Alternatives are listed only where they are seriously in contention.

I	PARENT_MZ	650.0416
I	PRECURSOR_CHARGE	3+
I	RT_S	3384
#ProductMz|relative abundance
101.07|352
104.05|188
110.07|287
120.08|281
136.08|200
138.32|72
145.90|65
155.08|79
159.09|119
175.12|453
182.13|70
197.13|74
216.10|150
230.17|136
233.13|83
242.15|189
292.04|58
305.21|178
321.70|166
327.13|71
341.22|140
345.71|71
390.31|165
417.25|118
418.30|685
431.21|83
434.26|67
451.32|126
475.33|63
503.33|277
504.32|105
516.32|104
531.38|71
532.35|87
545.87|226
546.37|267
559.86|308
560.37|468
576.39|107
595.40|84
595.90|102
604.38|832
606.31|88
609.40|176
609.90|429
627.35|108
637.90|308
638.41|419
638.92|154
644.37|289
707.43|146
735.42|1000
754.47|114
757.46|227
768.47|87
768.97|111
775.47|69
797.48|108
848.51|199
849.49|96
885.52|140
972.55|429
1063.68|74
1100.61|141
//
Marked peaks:
175.12  y1 +R
417.25  y3 +IE
516.32  y4 +V
644.37  y5 +Q
757.46  y6 +I
885.52  y7 +Q
972.55  y8 +S
1100.61  y9 +Q
418.30  b1 +(+304.21)-L
604.38  b2 +W
735.42  b3 +M
848.51  b4 +I
627.35  y5-NH3
434.26  y7-H2O++
390.31  a1
576.39  a2
707.43  a3
216.10  int(QS)
242.15  int(IQ)
341.22  int(IQV)
431.21  int(WMI)
101.07  imm(Q)
104.05  imm(M)
159.09  imm(W)
305.21  intact tag
Peptide candidates:
  (+304.21)-LWMIQSQIQVIER (99%)
Chemical formula: C82[13C]7H147N21[15N]2O23S
Share of listed intensity explained: 52%
Cleavages seen: 11 of 12
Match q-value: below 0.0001
Species: Mus musculus
Neutral mass: 1947.103 Da
Order not fixed by the main ion series: I11-E12

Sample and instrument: Sample organism: Mus musculus. Experimental condition: material: medial prefrontal cortex. Enzyme used for proteolysis: trypsin. MS used: Orbitrap Fusion Lumos.